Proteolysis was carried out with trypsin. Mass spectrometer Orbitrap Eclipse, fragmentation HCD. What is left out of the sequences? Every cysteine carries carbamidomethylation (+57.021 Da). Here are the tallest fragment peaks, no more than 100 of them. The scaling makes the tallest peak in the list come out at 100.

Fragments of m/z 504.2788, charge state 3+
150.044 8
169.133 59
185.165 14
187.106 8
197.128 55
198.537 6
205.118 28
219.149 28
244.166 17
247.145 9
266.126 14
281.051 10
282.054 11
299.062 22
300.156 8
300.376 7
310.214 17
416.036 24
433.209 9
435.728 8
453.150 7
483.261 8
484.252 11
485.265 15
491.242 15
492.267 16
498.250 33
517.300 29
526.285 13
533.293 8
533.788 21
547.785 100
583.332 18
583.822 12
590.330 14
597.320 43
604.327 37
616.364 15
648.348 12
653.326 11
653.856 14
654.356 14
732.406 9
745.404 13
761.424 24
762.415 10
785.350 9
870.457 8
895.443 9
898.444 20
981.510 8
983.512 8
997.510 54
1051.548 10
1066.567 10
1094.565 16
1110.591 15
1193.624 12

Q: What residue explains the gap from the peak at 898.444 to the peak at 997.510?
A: Gap of 99.066 observed, consistent with residue mass 99.068 for valine (V).

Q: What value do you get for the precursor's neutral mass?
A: With 1.00728 as the proton mass, (m/z − 1.00728) × 3 = 1509.815 Da.

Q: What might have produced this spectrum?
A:
1) AGHFDKEIVPVLVS - very strong

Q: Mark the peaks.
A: y2-H2O 187.106, y2 205.118, b3 266.126, internal IVP 310.214, b10++ 547.785, b11++ 597.320, b12++ 653.856, b12++ iso1 654.356, b7 785.350, b8 898.444, b9 997.510, a10 1066.567, b10 1094.565, b11 1193.624

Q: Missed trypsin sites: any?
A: Missed cleavage count: 1; located after K6.

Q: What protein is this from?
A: Acetyl-CoA acetyltransferase, cytosolic (LOC100760000, G3HGP4), residues 195 to 208; it is shared, with other genes numbering 1.

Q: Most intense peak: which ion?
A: For m/z 547.785, the assignment is b10++: the first 10 residues (AGHFDKEIVP), charge 2+.